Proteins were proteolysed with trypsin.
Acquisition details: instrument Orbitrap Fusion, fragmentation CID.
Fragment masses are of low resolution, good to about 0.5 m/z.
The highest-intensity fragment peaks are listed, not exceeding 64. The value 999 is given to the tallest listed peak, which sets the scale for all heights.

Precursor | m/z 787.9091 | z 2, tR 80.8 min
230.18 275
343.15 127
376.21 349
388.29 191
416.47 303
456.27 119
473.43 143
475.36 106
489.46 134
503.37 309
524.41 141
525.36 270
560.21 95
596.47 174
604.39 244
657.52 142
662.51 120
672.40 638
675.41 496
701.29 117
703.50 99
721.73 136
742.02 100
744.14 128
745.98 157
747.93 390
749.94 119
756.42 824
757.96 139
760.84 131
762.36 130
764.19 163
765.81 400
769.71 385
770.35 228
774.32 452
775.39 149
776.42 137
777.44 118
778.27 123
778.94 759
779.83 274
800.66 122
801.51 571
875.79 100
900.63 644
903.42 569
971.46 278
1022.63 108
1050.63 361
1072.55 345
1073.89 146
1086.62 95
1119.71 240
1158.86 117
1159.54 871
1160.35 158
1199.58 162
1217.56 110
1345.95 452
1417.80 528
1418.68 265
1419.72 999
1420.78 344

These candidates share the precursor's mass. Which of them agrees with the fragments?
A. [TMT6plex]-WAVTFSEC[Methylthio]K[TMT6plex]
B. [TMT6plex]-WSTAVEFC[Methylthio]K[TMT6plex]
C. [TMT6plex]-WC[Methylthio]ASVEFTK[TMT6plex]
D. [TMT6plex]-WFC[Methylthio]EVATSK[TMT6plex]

Best fit: B

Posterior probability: 99%
Fragment assignments: [(1159.54, "y8"), (756.42, "b5-H2O"), (778.94, "prec-H2O^2+"), (900.63, "y5"), (672.40, "y3"), (801.51, "y4"), (903.42, "b6"), (675.41, "b4"), (774.32, "b5"), (1050.63, "b7"), (376.21, "y1"), (1072.55, "y7"), (503.37, "b2"), (416.47, "b1"), (971.46, "y6"), (525.36, "y2"), (604.39, "b3"), (388.29, "a1"), (1199.58, "b8"), (1160.35, "y8 iso1"), (775.39, "b5 iso1"), (657.52, "b4-H2O"), (1022.63, "a7"), (475.36, "a2")]